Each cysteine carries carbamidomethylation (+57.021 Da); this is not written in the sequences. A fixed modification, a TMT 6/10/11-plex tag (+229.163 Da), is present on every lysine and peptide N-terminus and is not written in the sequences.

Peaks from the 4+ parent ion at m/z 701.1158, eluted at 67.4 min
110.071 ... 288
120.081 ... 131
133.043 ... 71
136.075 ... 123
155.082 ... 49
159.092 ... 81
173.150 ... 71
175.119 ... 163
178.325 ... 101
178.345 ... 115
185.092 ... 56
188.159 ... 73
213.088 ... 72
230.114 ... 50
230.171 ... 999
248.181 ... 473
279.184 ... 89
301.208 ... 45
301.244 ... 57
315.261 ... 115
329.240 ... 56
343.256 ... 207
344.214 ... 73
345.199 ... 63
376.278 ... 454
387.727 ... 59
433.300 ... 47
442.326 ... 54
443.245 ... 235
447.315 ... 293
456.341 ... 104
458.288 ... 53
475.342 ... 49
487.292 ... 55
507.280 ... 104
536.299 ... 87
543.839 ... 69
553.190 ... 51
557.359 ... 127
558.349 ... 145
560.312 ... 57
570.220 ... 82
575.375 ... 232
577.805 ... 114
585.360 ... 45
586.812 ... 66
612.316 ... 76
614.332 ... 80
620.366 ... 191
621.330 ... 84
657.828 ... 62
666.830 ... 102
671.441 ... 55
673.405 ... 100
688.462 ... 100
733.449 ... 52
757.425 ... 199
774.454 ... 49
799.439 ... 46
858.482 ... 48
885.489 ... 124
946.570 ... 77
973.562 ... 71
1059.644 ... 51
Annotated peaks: 230.171 -> intact tag, 376.278 -> y1, 447.315 -> y2, 110.071 -> immonium H, 443.245 -> b5^2, 575.375 -> y3, 757.425 -> b4, 620.366 -> b3, 558.349 -> y3-NH3, 885.489 -> b5, 136.075 -> immonium Y, 577.805 -> b7-H2O^2, 507.280 -> b2, 666.830 -> b8^2, 688.462 -> y4, 570.220 -> int. PDQND, 159.092 -> immonium W, 344.214 -> b1, 213.088 -> int. PD, 133.043 -> immonium C(cam), 586.812 -> b7^2, 657.828 -> b8-H2O^2, 185.092 -> int. PD-CO, 671.441 -> y4-NH3
Proposed peptide: NYLHQWTCLPDQNDVIQAK
Estimated confidence: 99%
Error: -1.1 ppm
Protein match: Nebulin (NEB, P20929)
Protein's organism: Homo sapiens
Order not fixed by the main ion series: W6-T7, L9-V15

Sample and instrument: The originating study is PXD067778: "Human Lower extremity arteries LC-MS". This one is from Homo sapiens. The sample: material: lower extremity artery. Proteins were proteolysed with trypsin. Fragment spectra were generated by HCD and measured on TripleTOF 5600.